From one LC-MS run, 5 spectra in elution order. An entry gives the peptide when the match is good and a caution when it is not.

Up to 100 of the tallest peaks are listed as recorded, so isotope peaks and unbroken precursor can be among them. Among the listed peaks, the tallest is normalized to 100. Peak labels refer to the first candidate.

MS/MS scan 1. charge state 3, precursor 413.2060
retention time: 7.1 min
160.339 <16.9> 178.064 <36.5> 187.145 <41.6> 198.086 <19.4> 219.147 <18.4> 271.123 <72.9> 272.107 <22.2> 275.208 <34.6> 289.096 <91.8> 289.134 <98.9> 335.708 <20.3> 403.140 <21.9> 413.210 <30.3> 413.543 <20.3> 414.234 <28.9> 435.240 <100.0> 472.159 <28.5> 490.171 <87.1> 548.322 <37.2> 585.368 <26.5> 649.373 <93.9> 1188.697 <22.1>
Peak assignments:
275.208  y2
435.240  y3
548.322  y4
649.373  y5
289.096  b2
403.140  b3
490.171  b4
472.159  b4-H2O
289.134  C[Carbamidomethyl]K internal
Candidate sequences:
1. C[Carbamidomethyl]QNSVTIC[Carbamidomethyl]KK (confidence 99%)

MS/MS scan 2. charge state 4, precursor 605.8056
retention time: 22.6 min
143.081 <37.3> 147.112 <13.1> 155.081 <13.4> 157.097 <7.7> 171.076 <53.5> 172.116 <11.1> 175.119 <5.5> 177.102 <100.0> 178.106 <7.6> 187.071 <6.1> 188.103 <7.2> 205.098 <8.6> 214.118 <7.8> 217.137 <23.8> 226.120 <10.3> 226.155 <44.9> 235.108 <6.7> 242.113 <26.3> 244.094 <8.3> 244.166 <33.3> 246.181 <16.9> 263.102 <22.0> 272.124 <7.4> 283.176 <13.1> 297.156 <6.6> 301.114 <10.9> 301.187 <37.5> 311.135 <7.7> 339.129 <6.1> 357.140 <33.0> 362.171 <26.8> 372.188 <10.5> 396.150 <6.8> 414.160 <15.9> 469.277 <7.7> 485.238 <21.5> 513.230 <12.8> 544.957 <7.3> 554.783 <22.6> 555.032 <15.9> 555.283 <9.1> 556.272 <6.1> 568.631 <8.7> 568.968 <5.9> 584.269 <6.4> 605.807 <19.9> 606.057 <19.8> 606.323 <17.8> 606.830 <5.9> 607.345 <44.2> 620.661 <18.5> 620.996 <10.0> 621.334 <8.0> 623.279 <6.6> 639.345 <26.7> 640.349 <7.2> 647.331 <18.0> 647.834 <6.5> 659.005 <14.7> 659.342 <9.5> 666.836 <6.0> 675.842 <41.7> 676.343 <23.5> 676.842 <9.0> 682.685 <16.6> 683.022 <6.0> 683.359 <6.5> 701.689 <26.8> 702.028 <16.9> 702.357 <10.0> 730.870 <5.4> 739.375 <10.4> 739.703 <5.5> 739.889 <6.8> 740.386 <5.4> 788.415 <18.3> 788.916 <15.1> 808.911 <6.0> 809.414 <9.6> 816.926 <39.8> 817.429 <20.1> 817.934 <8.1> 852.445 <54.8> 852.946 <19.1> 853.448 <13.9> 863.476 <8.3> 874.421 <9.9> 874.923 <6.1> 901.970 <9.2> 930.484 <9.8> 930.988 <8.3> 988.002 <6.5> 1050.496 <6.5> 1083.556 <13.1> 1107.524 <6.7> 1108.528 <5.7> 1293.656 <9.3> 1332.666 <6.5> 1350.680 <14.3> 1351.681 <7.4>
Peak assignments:
147.112  y1
244.166  y2
301.187  y3
469.277  y5
639.345  y7
1293.656  y14
647.331  y14^2
1350.680  y15
675.842  y15^2
739.889  y16^2
788.415  y17^2
816.926  y18^2
544.957  y18^3
852.445  y19^2
568.631  y19^3
901.970  y20^2
930.484  y21^2
620.661  y21^3
988.002  y22^2
659.005  y22^3
682.685  y23^3
701.689  y24^3
739.375  y25^3
554.783  y25^4
205.098  b2
226.155  y2-H2O
283.176  y3-H2O
1332.666  y15-H2O
666.836  y15-H2O^2
177.102  a2
605.807  p^4
143.081  P[Oxidation]G-CO internal
155.081  GP internal
157.097  GV internal
171.076  P[Oxidation]G internal
187.071  AD internal
226.120  AGP internal
242.113  P[Oxidation]GA internal
244.094  GAD internal
272.124  DGV internal
301.114  GADG internal
357.140  P[Oxidation]GAD internal
414.160  P[Oxidation]GADG internal
513.230  P[Oxidation]GADGV internal
178.106  a2 M+1
555.032  y25^4 M+1
555.283  y25^4 M+2
568.968  y19^3 M+1
606.057  p^4 M+1
620.996  y21^3 M+1
621.334  y21^3 M+2
640.349  y7 M+1
647.834  y14^2 M+1
659.342  y22^3 M+1
676.343  y15^2 M+1
676.842  y15^2 M+2
683.022  y23^3 M+1
683.359  y23^3 M+2
702.028  y24^3 M+1
702.357  y24^3 M+2
739.703  y25^3 M+1
740.386  y16^2 M+1
788.916  y17^2 M+1
817.429  y18^2 M+1
817.934  y18^2 M+2
852.946  y19^2 M+1
853.448  y19^2 M+2
930.988  y21^2 M+1
1351.681  y15 M+1
Candidate sequences:
1. GFP[Oxidation]GADGVAGPKGPAGERGSP[Oxidation]GPAGPK (confidence 70%)

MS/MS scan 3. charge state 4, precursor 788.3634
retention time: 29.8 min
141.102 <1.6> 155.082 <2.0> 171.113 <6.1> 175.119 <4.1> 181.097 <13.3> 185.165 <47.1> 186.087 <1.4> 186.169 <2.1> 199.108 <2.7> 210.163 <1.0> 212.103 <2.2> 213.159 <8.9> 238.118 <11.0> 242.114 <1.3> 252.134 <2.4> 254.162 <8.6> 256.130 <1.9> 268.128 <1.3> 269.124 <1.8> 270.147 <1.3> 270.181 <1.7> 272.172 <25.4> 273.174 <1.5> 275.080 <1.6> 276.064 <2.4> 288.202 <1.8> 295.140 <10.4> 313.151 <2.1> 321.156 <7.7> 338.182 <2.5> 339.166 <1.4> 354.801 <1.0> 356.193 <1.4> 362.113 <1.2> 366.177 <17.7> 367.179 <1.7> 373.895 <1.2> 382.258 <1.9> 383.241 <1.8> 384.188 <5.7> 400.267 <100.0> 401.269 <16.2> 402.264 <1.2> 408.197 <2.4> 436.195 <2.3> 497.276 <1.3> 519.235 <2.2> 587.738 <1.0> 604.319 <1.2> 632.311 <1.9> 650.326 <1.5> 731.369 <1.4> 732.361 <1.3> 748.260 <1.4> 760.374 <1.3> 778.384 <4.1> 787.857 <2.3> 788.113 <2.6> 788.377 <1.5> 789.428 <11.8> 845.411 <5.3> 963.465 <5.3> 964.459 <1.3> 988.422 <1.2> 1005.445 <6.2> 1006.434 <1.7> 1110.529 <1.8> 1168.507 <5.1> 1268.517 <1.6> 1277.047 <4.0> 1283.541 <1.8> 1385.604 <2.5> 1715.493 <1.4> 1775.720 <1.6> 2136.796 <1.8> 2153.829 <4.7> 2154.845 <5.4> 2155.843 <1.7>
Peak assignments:
400.267  y3
731.369  y6
845.411  y7
1005.445  y8
1168.507  y9
1283.541  y10
1775.720  y14
1277.047  y22^2
213.159  b2
270.181  b3
382.258  y3-H2O
383.241  y3-NH3
988.422  y8-NH3
185.165  a2
787.857  p^4
155.082  GP internal
171.113  PT-CO internal
181.097  PT-H2O internal
186.087  QG internal
199.108  PT internal
212.103  GGP internal
238.118  GPT-H2O internal
242.114  PGS internal
252.134  PTA-H2O internal
254.162  PR internal
256.130  GPT internal
270.147  PTA internal
275.080  C[Carbamidomethyl]N internal
276.064  C[Carbamidomethyl]D internal
313.151  GGPT internal
362.113  C[Carbamidomethyl]NS internal
436.195  PGSGH internal
186.169  a2 M+1
401.269  y3 M+1
788.113  p^4 M+1
Candidate sequences:
1. LVGGPTAPGSGHTIQGQFC[Carbamidomethyl]DYC[Carbamidomethyl]NSEDPRK selected as M+2 (confidence 90%)

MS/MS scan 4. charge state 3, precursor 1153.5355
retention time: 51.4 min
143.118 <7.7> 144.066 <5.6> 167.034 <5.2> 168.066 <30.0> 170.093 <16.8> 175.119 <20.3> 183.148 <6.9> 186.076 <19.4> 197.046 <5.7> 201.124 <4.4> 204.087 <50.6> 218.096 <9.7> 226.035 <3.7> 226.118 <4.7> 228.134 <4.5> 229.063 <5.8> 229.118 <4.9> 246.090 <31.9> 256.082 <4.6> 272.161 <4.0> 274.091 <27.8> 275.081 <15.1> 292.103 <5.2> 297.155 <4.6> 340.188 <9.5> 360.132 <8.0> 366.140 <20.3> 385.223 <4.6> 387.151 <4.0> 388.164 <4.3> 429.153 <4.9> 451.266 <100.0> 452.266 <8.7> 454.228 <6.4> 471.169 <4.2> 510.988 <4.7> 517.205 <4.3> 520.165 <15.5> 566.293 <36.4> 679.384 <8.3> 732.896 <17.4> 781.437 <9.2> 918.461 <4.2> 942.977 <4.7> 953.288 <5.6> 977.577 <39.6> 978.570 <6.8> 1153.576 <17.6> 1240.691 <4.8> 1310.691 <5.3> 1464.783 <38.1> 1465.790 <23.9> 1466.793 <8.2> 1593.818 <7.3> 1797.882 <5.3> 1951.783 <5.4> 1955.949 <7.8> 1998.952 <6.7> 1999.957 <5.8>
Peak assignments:
175.119  y1
451.266  y3
566.293  y4
679.384  y5
977.577  y8
1464.783  y13
732.896  y13^2
1593.818  y14
942.977  y17^2
246.090  b2
360.132  b3
520.165  b4
229.063  b2-NH3
218.096  a2
201.124  LN[Deamidated]-CO internal
226.118  PGA internal
229.118  LN[Deamidated] internal
275.081  NC[Carbamidomethyl] internal
340.188  PLE internal
388.164  NC[Carbamidomethyl]I internal
454.228  NPLE internal
517.205  NC[Carbamidomethyl]IE internal
452.266  y3 M+1
1465.790  y13 M+1
1466.793  y13 M+2
Candidate sequences:
1. NMNC[Carbamidomethyl]IEMGGNPLENSGFEPGAFDGLKLN[Deamidated]YLR (confidence 90%)

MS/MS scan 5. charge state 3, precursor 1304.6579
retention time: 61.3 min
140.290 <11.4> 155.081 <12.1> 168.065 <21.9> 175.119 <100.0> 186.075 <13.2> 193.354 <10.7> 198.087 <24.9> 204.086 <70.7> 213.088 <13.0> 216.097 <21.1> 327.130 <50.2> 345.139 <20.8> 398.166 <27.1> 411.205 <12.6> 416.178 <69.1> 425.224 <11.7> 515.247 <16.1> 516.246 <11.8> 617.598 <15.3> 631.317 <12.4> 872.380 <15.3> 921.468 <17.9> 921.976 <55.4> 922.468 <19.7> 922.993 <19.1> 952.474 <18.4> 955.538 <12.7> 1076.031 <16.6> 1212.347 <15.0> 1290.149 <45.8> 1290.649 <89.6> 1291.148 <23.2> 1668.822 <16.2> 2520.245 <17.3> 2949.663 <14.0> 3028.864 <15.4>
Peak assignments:
175.119  y1
952.474  y7
921.468  y14^2
1076.031  y17^2
1290.149  y21^2
216.097  b2
345.139  b3
416.178  b4
515.247  b5
411.205  y6-H2O^2
198.087  b2-H2O
327.130  b3-H2O
398.166  b4-H2O
213.088  PD internal
1290.649  y21^2 M+1
1291.148  y21^2 M+2
Candidate sequences:
1. [Carbamidomethyl]-GTEAVGSTFLEAIPMSLPPDVEFNRPFLC[Carbamidomethyl]ILYDR (confidence 40%)

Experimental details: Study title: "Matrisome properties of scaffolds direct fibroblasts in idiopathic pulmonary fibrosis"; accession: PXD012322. Organism: Homo sapiens. Sample details: clinical group: healthy. Digestion enzyme: trypsin. Fragmentation: HCD; instrument: Q Exactive.